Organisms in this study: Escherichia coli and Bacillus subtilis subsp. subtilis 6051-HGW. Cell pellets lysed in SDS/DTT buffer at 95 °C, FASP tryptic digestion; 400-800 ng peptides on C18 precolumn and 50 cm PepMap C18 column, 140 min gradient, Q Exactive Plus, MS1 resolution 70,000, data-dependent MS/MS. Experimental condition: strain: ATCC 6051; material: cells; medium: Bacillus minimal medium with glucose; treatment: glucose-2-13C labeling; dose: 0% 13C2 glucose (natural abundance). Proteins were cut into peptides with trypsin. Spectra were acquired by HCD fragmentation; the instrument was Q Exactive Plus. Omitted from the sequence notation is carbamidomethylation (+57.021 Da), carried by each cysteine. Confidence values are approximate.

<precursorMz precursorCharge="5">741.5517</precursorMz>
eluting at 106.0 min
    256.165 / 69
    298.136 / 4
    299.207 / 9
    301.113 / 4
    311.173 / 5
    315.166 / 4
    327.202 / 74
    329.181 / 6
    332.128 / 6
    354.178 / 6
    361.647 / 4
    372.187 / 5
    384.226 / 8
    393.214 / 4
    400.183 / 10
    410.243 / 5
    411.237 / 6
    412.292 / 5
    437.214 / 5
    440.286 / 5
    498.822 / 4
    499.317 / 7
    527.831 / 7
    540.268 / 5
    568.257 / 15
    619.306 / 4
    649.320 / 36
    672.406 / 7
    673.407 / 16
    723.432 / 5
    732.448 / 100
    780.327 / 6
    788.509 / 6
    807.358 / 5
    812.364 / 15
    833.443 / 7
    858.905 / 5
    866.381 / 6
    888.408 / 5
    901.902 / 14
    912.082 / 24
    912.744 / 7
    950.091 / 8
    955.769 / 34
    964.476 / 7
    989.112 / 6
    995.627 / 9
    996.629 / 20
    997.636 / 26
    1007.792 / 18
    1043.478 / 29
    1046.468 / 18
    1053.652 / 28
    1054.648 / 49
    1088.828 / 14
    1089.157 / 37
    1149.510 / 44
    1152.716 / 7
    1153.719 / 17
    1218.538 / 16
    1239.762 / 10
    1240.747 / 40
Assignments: 649.320 y5, 833.443 y7 +AI, 964.476 y8 +M, 866.381 y15^2+, 901.902 y16^2+ +A, 1043.478 y19^2+ +PSV, 1149.510 y21^2+ +PD, 812.364 y22^3+ +H, 888.408 y24^3+ +EV, 912.082 y25^3+ +A, 955.769 y26^3+ +M, 1007.792 y28^3+ +GV, 1088.828 y31^3+ +GAD, 256.165 b3 +AAL, 327.202 b4 +A, 440.286 b5 +I, 299.207 a4, 412.292 a5, 301.113 int. GADG, 332.128 int. MAE, 437.214 int. AEVH, 1089.157 y31^3+ iso1
Candidate peptides:
- AALAIGADGVMAEVHPDPSVALSDSAQQMAIPEFEK plus a calcium ion in place of two protons (+37.947 Da), site not determined, probability 0.40
Measured neutral mass: 3702.722 Da